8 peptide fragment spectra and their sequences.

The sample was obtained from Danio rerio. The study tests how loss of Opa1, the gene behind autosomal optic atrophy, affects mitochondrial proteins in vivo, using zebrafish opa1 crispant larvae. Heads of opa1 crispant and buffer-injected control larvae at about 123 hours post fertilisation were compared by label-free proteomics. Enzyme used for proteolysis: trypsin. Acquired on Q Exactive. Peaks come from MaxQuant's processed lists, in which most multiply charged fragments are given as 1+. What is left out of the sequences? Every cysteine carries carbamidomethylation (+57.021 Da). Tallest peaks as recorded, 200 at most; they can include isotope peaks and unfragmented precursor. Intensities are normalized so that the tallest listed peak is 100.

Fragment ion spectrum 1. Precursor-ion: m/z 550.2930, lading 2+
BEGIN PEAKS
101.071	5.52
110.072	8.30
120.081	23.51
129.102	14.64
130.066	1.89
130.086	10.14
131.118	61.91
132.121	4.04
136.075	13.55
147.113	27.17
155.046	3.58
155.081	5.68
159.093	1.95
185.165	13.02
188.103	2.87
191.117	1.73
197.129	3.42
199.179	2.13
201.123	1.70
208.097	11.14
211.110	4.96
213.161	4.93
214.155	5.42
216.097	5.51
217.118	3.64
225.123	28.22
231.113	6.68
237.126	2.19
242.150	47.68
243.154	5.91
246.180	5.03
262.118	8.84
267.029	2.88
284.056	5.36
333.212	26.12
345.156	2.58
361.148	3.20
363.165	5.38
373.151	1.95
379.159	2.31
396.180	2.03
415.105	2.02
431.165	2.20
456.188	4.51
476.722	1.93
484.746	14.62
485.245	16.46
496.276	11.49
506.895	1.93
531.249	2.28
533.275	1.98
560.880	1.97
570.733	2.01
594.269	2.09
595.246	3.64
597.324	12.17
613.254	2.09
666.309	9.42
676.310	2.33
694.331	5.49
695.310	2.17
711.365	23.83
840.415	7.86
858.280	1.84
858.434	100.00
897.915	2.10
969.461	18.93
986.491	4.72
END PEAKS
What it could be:
1. LQFNTYSVK: 99%
Explained intensity: 67%
Neutral mass: 1098.571 Da
Identified fragments:
| m/z | ion |
|---|---|
| 147.113 | y1 |
| 246.180 | y2 |
| 333.212 | y3 |
| 496.276 | y4 |
| 597.324 | y5 |
| 711.365 | y6 |
| 858.434 | y7 |
| 986.491 | y8 |
| 242.150 | b2 |
| 129.102 | y1-18 |
| 130.086 | y1-17 |
| 969.461 | y8-17 |
| 484.746 | y8-18^2 |
| 225.123 | b2-17 |
| 485.245 | b4-18 |
| 214.155 | a2 |
| 188.103 | int(NT-28) |
| 216.097 | int(NT) |
| 262.118 | int(FN) |
| 345.156 | int(FNT-18) |
| 361.148 | int(NTY-18) |
| 363.165 | int(FNT) |
| 379.159 | int(NTY) |
| 101.071 | imm Q |
| 120.081 | imm F |
| 136.075 | imm Y |
| 243.154 | b2 M+1 |

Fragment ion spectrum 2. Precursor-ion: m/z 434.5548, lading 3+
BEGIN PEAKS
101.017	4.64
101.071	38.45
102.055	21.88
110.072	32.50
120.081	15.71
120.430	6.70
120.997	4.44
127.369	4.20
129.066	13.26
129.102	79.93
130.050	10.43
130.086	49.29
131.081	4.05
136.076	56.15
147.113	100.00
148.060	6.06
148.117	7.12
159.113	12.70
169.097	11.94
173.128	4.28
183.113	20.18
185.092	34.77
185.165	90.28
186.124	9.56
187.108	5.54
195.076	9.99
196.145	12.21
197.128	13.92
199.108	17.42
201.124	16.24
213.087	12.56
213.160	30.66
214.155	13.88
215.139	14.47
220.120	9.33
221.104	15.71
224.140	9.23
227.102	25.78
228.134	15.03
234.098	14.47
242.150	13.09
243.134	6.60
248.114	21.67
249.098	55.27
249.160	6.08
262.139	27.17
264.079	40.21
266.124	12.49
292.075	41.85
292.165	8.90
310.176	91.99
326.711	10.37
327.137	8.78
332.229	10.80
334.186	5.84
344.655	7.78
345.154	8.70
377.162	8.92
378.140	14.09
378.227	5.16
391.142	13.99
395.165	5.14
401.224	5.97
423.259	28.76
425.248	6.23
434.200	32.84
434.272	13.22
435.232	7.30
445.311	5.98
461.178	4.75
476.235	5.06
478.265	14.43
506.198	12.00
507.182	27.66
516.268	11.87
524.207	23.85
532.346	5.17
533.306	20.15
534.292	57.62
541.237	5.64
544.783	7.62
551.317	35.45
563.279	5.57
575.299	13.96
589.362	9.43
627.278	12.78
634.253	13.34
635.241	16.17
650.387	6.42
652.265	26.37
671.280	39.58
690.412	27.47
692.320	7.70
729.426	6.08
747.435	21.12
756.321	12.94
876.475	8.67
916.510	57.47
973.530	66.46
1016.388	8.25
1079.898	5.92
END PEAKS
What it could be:
1. QHEEQVQIYK: 99%
Explained intensity: 43%
Neutral mass: 1300.643 Da
Identified fragments:
| m/z | ion |
|---|---|
| 147.113 | y1 |
| 310.176 | y2 |
| 423.259 | y3 |
| 551.317 | y4 |
| 650.387 | y5 |
| 266.124 | b2 |
| 395.165 | b3 |
| 524.207 | b4 |
| 652.265 | b5 |
| 129.102 | y1-18 |
| 130.086 | y1-17 |
| 292.165 | y2-18 |
| 533.306 | y4-18 |
| 534.292 | y4-17 |
| 248.114 | b2-18 |
| 249.098 | b2-17 |
| 378.140 | b3-17 |
| 506.198 | b4-18 |
| 507.182 | b4-17 |
| 634.253 | b5-18 |
| 635.241 | b5-17 |
| 101.071 | a1 |
| 102.055 | imm E |
| 110.072 | imm H |
| 136.076 | imm Y |
| 148.117 | y1 M+1 |

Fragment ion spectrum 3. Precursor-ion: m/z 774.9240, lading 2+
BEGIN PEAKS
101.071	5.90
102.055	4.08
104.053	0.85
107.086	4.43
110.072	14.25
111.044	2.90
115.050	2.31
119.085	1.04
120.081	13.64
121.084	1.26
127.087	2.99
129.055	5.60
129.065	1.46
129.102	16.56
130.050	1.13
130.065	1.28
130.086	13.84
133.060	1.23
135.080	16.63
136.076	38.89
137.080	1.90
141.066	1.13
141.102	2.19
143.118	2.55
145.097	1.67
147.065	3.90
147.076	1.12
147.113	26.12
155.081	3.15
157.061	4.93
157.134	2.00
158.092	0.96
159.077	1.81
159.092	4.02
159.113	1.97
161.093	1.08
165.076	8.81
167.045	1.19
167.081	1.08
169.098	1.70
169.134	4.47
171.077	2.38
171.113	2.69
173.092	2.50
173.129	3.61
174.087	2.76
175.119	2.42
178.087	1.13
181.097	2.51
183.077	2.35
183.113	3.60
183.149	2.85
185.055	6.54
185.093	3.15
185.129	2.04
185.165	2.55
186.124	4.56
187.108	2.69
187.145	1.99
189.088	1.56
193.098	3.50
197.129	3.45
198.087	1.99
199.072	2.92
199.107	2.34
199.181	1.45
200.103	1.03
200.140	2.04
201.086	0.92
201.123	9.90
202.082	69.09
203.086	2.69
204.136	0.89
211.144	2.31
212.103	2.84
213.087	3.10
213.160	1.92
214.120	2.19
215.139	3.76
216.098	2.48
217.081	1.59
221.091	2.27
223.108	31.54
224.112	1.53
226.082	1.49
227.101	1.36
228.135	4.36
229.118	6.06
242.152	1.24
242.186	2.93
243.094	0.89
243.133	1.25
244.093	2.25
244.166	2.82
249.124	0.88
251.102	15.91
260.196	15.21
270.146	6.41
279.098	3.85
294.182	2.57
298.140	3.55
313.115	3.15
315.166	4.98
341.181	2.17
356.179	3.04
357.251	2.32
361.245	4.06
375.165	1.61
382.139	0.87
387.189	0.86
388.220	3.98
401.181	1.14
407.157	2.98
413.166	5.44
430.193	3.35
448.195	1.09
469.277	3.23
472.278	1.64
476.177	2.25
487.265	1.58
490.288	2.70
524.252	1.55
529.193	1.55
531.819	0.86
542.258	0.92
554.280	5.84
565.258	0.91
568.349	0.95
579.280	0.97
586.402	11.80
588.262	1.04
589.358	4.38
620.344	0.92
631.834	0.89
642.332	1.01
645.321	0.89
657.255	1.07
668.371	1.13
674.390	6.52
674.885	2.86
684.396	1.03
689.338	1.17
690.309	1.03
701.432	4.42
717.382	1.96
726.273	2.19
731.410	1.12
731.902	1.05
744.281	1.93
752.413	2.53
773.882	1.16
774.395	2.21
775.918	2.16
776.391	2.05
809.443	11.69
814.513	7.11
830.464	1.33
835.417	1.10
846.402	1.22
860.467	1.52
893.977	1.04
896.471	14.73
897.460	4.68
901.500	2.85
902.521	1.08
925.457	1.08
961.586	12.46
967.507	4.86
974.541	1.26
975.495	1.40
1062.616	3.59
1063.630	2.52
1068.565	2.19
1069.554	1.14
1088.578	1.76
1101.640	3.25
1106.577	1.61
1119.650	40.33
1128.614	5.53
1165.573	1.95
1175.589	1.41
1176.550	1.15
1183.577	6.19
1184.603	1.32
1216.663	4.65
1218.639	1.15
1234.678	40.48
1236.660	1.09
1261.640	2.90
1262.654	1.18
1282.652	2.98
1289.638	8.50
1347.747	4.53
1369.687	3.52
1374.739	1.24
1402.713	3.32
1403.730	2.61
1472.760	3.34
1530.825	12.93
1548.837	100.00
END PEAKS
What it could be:
1. SNIDGTFLDRGILK: 99%
Explained intensity: 44%
Neutral mass: 1547.833 Da
Identified fragments:
| m/z | ion |
|---|---|
| 147.113 | y1 |
| 260.196 | y2 |
| 586.402 | y5 |
| 701.432 | y6 |
| 814.513 | y7 |
| 961.586 | y8 |
| 531.819 | y9^2 |
| 1119.650 | y10 |
| 1234.678 | y11 |
| 674.390 | y12^2 |
| 731.410 | y13^2 |
| 202.082 | b2 |
| 315.166 | b3 |
| 430.193 | b4 |
| 588.262 | b6 |
| 1289.638 | b12 |
| 645.321 | b12^2 |
| 129.102 | y1-18 |
| 130.086 | y1-17 |
| 242.186 | y2-18 |
| 1101.640 | y10-18 |
| 1216.663 | y11-18 |
| 185.055 | b2-17 |
| 298.140 | b3-17 |
| 413.166 | b4-17 |
| 174.087 | a2 |
| 1548.837 | prec |
| 387.189 | int(IDGT) |
| 120.081 | imm F |
| 121.084 | imm F M+1 |
| 203.086 | b2 M+1 |

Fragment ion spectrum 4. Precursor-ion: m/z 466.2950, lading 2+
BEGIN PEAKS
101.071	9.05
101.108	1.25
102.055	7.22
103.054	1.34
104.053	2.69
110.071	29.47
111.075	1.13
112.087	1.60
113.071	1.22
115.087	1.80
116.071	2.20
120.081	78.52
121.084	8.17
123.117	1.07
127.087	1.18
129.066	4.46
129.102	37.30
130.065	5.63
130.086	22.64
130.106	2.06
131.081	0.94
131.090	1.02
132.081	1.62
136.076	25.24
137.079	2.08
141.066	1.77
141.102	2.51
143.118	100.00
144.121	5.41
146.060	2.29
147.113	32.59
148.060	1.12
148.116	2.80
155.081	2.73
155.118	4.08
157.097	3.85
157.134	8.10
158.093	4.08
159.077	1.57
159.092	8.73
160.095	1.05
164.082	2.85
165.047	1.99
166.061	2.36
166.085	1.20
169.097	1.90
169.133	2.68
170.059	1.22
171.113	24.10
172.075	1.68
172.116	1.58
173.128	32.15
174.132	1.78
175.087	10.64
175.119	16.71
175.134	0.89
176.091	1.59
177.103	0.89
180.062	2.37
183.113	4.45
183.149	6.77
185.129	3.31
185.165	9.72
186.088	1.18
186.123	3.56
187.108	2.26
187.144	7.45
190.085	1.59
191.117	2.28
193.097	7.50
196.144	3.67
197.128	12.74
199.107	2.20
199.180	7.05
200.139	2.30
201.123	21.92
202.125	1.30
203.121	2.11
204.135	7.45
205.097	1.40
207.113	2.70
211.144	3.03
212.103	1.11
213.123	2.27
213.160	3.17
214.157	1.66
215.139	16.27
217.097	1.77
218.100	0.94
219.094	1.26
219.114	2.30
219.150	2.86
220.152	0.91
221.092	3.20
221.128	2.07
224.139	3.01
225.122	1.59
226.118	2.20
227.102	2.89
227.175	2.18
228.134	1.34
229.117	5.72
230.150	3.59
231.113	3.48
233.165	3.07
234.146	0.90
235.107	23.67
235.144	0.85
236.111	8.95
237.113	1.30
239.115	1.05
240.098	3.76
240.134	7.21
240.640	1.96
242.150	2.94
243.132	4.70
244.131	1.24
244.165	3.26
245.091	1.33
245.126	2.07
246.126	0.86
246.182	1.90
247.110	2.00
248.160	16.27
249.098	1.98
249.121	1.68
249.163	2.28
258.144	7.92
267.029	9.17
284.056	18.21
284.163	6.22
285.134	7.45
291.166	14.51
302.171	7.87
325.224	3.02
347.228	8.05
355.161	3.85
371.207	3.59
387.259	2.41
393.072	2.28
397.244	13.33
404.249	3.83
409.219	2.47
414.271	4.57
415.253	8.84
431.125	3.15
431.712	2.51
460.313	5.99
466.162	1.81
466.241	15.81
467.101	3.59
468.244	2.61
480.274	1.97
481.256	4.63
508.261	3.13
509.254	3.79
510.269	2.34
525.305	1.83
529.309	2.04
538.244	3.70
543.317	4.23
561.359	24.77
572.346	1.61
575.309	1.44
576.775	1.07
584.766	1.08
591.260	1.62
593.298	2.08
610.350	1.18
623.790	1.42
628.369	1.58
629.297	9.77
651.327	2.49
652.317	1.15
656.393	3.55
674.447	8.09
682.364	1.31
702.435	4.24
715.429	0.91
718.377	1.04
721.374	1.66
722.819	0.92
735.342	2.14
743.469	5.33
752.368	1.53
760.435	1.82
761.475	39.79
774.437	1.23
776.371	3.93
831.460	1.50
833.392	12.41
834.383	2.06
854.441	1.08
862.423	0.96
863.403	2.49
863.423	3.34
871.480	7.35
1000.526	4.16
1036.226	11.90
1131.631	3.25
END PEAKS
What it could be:
1. GLSITLVTK: 99%
Explained intensity: 32%
Neutral mass: 930.575 Da
Identified fragments:
| m/z | ion |
|---|---|
| 147.113 | y1 |
| 248.160 | y2 |
| 347.228 | y3 |
| 460.313 | y4 |
| 561.359 | y5 |
| 674.447 | y6 |
| 761.475 | y7 |
| 171.113 | b2 |
| 258.144 | b3 |
| 129.102 | y1-18 |
| 130.086 | y1-17 |
| 743.469 | y7-18 |
| 240.134 | b3-18 |
| 143.118 | a2 |
| 230.150 | a3 |
| 284.163 | int(SIT-18) |
| 302.171 | int(SIT) |
| 415.253 | int(LSIT) |
| 101.108 | imm K |
| 130.106 | y1-18 M+1 |
| 131.090 | y1-17 M+1 |
| 144.121 | a2 M+1 |
| 148.116 | y1 M+1 |
| 172.116 | b2 M+1 |
| 249.163 | y2 M+1 |

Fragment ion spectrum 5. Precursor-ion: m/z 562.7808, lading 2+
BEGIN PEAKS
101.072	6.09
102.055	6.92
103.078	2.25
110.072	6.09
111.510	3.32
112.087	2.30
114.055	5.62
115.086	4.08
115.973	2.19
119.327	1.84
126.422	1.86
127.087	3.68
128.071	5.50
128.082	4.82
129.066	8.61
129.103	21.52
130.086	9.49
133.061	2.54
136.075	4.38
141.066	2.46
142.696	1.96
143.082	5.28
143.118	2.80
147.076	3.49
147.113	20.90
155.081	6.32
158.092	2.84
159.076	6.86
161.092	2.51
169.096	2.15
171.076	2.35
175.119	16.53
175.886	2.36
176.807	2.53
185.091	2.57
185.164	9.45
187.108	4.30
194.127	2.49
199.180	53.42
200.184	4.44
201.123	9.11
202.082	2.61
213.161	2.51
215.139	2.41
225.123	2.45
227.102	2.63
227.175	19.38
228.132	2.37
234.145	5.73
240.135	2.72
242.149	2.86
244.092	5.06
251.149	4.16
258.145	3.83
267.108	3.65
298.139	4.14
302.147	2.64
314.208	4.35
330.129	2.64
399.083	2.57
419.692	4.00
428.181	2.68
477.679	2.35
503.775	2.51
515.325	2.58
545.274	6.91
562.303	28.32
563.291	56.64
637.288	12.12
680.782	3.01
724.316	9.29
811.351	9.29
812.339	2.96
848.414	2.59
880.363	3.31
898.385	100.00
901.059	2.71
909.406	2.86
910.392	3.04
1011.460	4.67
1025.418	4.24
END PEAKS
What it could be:
1. IISSSGSGSSSR: 99%
Explained intensity: 41%
Neutral mass: 1123.547 Da
Identified fragments:
| m/z | ion |
|---|---|
| 175.119 | y1 |
| 637.288 | y7 |
| 724.316 | y8 |
| 811.351 | y9 |
| 898.385 | y10 |
| 1011.460 | y11 |
| 227.175 | b2 |
| 314.208 | b3 |
| 158.092 | y1-17 |
| 199.180 | a2 |
| 201.123 | int(IS) |
| 202.082 | int(GSG) |
| 112.087 | imm R-17 |
| 200.184 | a2 M+1 |

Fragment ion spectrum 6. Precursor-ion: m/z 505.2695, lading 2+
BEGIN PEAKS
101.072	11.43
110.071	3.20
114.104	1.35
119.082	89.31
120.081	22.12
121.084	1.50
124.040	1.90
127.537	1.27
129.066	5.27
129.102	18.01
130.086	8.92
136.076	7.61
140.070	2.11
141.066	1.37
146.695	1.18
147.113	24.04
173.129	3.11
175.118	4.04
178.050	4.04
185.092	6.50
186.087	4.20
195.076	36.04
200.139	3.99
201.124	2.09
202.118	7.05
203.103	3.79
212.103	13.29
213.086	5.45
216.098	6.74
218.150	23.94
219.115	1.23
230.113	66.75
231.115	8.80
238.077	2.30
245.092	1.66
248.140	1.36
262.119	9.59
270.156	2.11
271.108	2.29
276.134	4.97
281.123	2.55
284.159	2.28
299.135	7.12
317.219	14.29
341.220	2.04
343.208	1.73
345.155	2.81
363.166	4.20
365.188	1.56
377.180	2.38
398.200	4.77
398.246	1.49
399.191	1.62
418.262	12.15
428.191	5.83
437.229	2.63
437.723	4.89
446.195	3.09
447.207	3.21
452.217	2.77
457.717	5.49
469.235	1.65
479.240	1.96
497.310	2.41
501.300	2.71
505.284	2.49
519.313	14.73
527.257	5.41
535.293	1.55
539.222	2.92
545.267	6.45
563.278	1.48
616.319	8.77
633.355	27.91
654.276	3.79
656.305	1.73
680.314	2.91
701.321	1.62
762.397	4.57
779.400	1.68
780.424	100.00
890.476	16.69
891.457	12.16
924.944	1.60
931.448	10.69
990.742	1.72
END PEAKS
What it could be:
1. TQFNTTVAK: 99%
Explained intensity: 61%
Neutral mass: 1008.524 Da
Identified fragments:
| m/z | ion |
|---|---|
| 147.113 | y1 |
| 218.150 | y2 |
| 317.219 | y3 |
| 418.262 | y4 |
| 519.313 | y5 |
| 633.355 | y6 |
| 780.424 | y7 |
| 230.113 | b2 |
| 377.180 | b3 |
| 129.102 | y1-18 |
| 130.086 | y1-17 |
| 200.139 | y2-18 |
| 201.124 | y2-17 |
| 501.300 | y5-18 |
| 890.476 | y8-18 |
| 891.457 | y8-17 |
| 212.103 | b2-18 |
| 213.086 | b2-17 |
| 202.118 | a2 |
| 185.092 | int(TT-18) |
| 203.103 | int(TT) |
| 216.098 | int(NT) |
| 248.140 | int(QF-28) |
| 262.119 | int(FN) |
| 276.134 | int(QF) |
| 345.155 | int(FNT-18) |
| 363.166 | int(FNT) |
| 101.072 | imm Q |
| 120.081 | imm F |
| 121.084 | imm F M+1 |
| 231.115 | b2 M+1 |

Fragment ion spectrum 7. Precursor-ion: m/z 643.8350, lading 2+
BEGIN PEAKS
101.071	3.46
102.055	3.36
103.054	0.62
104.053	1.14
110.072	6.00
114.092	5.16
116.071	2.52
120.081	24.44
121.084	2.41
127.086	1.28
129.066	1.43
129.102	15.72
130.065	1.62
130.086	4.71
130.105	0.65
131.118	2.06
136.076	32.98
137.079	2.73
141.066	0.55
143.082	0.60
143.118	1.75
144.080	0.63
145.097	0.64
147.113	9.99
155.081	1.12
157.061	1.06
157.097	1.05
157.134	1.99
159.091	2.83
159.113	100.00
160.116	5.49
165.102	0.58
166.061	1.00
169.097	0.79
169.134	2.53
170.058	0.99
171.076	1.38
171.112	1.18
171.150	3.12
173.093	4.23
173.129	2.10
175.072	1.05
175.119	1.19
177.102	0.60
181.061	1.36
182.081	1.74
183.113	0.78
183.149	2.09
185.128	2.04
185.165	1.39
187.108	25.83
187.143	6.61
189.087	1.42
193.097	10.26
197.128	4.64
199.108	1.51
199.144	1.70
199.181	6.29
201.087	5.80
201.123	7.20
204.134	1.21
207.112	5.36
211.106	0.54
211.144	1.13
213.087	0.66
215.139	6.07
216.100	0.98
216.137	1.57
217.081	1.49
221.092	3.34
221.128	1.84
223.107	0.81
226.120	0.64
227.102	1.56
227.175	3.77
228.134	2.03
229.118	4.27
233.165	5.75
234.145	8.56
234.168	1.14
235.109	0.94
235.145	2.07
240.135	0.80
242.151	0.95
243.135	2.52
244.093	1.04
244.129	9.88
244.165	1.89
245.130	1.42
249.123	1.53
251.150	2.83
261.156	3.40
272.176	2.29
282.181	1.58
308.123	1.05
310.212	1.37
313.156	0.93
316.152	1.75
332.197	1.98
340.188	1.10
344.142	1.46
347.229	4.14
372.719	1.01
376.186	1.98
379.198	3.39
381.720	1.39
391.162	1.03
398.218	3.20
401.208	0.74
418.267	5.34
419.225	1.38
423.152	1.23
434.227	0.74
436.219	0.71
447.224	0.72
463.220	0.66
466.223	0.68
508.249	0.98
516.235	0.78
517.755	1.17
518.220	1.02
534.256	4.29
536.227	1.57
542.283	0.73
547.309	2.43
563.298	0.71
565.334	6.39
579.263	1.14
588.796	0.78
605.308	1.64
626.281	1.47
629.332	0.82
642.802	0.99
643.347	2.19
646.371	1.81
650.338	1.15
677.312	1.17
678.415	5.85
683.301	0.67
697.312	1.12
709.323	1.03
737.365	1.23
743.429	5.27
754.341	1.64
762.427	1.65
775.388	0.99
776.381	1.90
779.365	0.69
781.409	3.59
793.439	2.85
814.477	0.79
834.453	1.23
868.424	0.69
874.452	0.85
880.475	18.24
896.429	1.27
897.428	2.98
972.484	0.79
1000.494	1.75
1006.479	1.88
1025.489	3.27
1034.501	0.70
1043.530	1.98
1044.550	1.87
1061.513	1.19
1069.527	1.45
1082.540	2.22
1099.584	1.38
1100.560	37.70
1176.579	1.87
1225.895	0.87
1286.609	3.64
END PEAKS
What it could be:
1. SVGYSDLFALSK: 99%
Explained intensity: 61%
Neutral mass: 1285.655 Da
Identified fragments:
| m/z | ion |
|---|---|
| 147.113 | y1 |
| 234.145 | y2 |
| 347.229 | y3 |
| 418.267 | y4 |
| 565.334 | y5 |
| 678.415 | y6 |
| 793.439 | y7 |
| 880.475 | y8 |
| 1043.530 | y9 |
| 1100.560 | y10 |
| 187.108 | b2 |
| 244.129 | b3 |
| 129.102 | y1-18 |
| 130.086 | y1-17 |
| 1082.540 | y10-18 |
| 169.097 | b2-18 |
| 226.120 | b3-18 |
| 159.113 | a2 |
| 216.137 | a3 |
| 157.097 | int(VG) |
| 157.134 | int(AL-28) |
| 173.129 | int(LS-28) |
| 183.113 | int(LS-18) |
| 185.128 | int(AL) |
| 193.097 | int(GY-28) |
| 201.123 | int(LS) |
| 221.092 | int(GY) |
| 229.118 | int(DL) |
| 308.123 | int(GYS) |
| 316.152 | int(SDL) |
| 332.197 | int(LFA) |
| 376.186 | int(DLF) |
| 423.152 | int(GYSD) |
| 447.224 | int(DLFA) |
| 463.220 | int(SDLF) |
| 120.081 | imm F |
| 136.076 | imm Y |
| 121.084 | imm F M+1 |
| 130.105 | y1-18 M+1 |
| 137.079 | imm Y M+1 |
| 160.116 | a2 M+1 |
| 245.130 | b3 M+1 |

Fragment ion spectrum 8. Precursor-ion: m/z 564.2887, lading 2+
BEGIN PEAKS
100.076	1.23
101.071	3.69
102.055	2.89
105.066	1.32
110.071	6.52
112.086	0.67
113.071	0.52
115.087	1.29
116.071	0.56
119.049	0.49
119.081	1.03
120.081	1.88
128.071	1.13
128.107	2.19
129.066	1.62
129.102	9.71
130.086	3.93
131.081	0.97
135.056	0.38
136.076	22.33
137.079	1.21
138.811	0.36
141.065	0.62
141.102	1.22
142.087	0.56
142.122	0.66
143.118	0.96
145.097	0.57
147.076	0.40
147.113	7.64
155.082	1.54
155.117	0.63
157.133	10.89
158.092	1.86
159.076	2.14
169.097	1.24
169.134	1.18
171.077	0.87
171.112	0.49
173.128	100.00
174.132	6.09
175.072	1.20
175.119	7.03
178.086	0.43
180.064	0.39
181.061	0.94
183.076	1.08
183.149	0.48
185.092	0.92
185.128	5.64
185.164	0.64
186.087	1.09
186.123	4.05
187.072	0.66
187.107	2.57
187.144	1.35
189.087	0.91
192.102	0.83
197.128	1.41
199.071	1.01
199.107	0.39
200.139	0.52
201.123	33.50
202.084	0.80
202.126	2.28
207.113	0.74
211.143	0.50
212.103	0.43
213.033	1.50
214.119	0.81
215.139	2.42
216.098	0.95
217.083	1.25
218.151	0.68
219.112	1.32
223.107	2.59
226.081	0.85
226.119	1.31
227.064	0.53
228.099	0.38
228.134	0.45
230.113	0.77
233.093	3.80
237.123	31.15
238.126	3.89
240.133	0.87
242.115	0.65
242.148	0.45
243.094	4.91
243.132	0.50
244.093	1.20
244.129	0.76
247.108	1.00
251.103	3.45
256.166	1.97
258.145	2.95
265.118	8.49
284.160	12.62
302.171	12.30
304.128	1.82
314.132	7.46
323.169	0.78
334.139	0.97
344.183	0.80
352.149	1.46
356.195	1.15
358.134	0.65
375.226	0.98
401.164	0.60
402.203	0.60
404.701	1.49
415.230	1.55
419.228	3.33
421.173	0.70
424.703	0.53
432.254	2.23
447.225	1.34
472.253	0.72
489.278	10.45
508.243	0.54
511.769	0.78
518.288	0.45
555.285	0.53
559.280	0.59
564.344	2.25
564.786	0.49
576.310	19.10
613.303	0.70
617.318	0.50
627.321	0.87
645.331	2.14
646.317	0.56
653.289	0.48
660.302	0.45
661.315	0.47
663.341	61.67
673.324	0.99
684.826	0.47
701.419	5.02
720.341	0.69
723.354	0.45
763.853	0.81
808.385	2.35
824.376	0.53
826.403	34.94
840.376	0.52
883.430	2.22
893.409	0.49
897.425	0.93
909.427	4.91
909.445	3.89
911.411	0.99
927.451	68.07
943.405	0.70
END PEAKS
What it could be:
1. SITYSSGGSIR: 99%
Explained intensity: 74%
Neutral mass: 1126.563 Da
Identified fragments:
| m/z | ion |
|---|---|
| 175.119 | y1 |
| 432.254 | y4 |
| 489.278 | y5 |
| 576.310 | y6 |
| 663.341 | y7 |
| 826.403 | y8 |
| 927.451 | y9 |
| 201.123 | b2 |
| 302.171 | b3 |
| 840.376 | b9 |
| 158.092 | y1-17 |
| 415.230 | y4-17 |
| 472.253 | y5-17 |
| 559.280 | y6-17 |
| 645.331 | y7-18 |
| 646.317 | y7-17 |
| 323.169 | y7-18^2 |
| 404.701 | y8-18^2 |
| 909.445 | y9-18 |
| 511.769 | y10-18^2 |
| 284.160 | b3-18 |
| 447.225 | b4-18 |
| 173.128 | a2 |
| 555.285 | prec-18^2 |
| 147.076 | int(SS-28) |
| 175.072 | int(SS) |
| 187.144 | int(IT-28) |
| 197.128 | int(IT-18) |
| 202.084 | int(SGG) |
| 215.139 | int(IT) |
| 223.107 | int(YS-28) |
| 233.093 | int(YS-18) |
| 237.123 | int(TY-28) |
| 240.133 | int(GSI-18) |
| 247.108 | int(TY-18) |
| 251.103 | int(YS) |
| 258.145 | int(GSI) |
| 265.118 | int(TY) |
| 334.139 | int(TYS-18) |
| 352.149 | int(TYS) |
| 112.086 | imm R-17 |
| 136.076 | imm Y |
| 137.079 | imm Y M+1 |
| 174.132 | a2 M+1 |
| 202.126 | b2 M+1 |
| 238.126 | int(TY-28) M+1 |